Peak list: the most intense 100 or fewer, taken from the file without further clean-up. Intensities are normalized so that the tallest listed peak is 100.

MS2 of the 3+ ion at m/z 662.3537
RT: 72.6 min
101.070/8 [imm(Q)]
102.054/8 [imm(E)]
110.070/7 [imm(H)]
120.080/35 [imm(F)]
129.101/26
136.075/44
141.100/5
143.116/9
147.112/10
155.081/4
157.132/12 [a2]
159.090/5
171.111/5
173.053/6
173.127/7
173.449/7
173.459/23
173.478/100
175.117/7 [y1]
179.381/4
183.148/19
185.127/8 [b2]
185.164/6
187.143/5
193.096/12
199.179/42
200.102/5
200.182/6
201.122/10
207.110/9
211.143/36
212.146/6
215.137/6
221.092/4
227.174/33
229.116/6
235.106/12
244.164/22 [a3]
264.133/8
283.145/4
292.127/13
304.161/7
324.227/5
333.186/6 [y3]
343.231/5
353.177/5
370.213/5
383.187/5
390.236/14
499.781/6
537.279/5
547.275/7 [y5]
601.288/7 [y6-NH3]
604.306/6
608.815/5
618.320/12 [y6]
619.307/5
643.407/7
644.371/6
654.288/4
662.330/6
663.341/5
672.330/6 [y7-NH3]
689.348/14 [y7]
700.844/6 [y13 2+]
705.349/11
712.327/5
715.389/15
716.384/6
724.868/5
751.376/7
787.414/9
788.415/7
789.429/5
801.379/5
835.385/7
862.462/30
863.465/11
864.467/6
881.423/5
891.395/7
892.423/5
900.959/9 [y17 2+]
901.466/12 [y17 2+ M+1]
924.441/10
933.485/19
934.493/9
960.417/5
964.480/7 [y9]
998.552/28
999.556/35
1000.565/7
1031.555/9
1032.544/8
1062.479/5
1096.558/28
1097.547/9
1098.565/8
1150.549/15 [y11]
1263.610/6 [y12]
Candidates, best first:
1. LASTLVHLGEFQAAVDSAR, probability 0.99
Monoisotopic mass: 1984.0378 Da
Precursor error: +0.7 ppm
Intensity explained: 19%
Bonds covered: 10 of 18
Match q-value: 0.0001
Order not fixed by the main ion series: L1-A2, S3-V6, G9-E10, F11-Q12, V15-D16, S17-A18
Probably co-isolated: LLYAFAEATVPK, 2+, precursor 661.87. Ions: y1 147.112, b2 227.174, y3 343.231, b3 390.236, y7 715.389, y8 862.462, y10 1096.558

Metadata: Species: Labeo rohita. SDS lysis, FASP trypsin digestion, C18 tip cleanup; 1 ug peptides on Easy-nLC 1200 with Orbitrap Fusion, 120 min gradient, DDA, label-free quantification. Conditions of this sample: material: intestine tissue; treatment: vehicle (PBS injection); time: 48 hours post infection. Enzymatic digestion was performed using trypsin. Tandem mass spectra were obtained on Orbitrap Fusion by means of HCD fragmentation.